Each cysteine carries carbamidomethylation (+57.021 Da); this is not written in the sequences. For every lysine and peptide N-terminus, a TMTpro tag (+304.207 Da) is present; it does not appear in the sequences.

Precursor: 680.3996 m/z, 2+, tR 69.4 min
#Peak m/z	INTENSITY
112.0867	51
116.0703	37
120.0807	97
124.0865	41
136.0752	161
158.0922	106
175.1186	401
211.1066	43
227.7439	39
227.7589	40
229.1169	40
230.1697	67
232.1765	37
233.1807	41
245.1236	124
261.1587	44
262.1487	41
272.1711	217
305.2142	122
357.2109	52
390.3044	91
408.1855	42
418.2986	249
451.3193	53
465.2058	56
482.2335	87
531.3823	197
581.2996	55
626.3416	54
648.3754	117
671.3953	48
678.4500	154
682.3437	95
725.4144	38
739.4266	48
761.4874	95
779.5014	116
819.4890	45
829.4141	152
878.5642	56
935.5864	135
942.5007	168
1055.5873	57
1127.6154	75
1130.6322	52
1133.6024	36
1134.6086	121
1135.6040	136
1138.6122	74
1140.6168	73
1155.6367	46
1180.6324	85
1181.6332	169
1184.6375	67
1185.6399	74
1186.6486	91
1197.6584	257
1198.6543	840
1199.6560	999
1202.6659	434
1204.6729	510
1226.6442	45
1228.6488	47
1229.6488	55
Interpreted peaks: {"y1": 175.12, "y2": 262.15, "y4": 482.23, "y5": 581.30, "y6": 682.34, "y7": 829.41, "y8": 942.50, "b1": 418.30, "b2": 531.38, "b3": 678.45, "b4": 779.50, "b5": 878.56, "b6": 935.59, "y1-NH3": 158.09, "y2-NH3": 245.12, "y3-NH3": 408.19, "y4-NH3": 465.21, "b4-H2O": 761.49, "a1": 390.30, "precursor-H2O²⁺": 671.40, "Imm-R-NH3": 112.09, "Imm-F": 120.08, "Imm-Y": 136.08, "cleaved tag": 305.21}
Proposed sequence: LIFTVGYSR
P(correct): 99%
Modified residues: only the fixed ones
Molecular formula: C58[13C]7H103N13[15N]2O16
Precursor error: -2.7 ppm
Matched intensity: 35%
Bond coverage: 8 of 8
Measured neutral mass: 1358.785 Da

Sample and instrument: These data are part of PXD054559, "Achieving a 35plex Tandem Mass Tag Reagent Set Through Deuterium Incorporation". The sample comes from Homo sapiens. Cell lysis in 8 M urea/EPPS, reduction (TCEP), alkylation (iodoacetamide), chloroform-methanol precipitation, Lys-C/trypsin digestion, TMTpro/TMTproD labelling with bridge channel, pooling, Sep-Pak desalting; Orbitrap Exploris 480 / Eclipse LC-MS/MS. Experimental condition: material: cells. The protein sample was treated with trypsin for digestion. Fragmentation = HCD.